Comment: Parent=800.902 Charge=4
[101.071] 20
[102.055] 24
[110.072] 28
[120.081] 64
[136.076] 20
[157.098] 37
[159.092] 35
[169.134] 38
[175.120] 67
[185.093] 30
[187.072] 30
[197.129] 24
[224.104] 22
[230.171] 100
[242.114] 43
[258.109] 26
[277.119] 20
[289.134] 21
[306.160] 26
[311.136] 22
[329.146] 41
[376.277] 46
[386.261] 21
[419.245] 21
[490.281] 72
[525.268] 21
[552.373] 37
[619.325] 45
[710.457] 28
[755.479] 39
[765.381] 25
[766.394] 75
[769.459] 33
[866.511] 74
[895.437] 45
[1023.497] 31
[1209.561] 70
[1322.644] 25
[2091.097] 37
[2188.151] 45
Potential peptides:
  SPGSPVGEGTGSPPK(tmt)WQIGEQEFEALMR (0.99)
Mods: a TMT 6/10/11-plex tag on K15; Monoisotopic mass: 3199.5811 Da; Matched intensity: 86%; Bond coverage: 16 of 27; Taxon: Homo sapiens; Measured neutral mass: 3199.579 Da
Annotated peaks: tag ion at 230.171 | y6 at 766.394 | internal PPK(tmt)WQ at 866.511 | y4 at 490.281 | y10 at 1209.561 | y1 at 175.120 | immonium F at 120.081 | y7 at 895.437 | y5 at 619.325 | y16 at 2188.151 | b3 at 242.114 | b4 at 329.146 | internal PV-CO at 169.134 | internal PPK(tmt) at 552.373 | y15 at 2091.097 | a2 at 157.098 | immonium W at 159.092 | internal PK(tmt)WQ at 769.459 | y8 at 1023.497 | b2 at 185.093 | internal GE at 187.072 | internal EQ at 258.109 | y2 at 306.160 | y11 at 1322.644 | internal PV at 197.129 | immonium E at 102.055 | b3-H2O at 224.104 | b4-H2O at 311.136 | y3 at 419.245 | y2-NH3 at 289.134 | b6 at 525.268 | immonium Q at 101.071 | internal EF at 277.119

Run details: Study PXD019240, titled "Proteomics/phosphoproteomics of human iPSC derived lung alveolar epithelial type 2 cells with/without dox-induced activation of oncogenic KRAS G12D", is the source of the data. Taxon: Homo sapiens. Sample details: strain: iPSC line with NKX2-1 GFP and SFTPC tdTomato reporters; material: iPSC-derived alveolar epithelial type 2 cells; genotype: doxycycline-inducible KRAS G12D in AAVS1; extract: whole proteome; tmt mix: doxycycline vs vehicle. Digestion enzyme: trypsin. Instrument: Q Exactive HF-X. Fragment peaks have been charge-reduced to 1+ wherever their charge could be determined.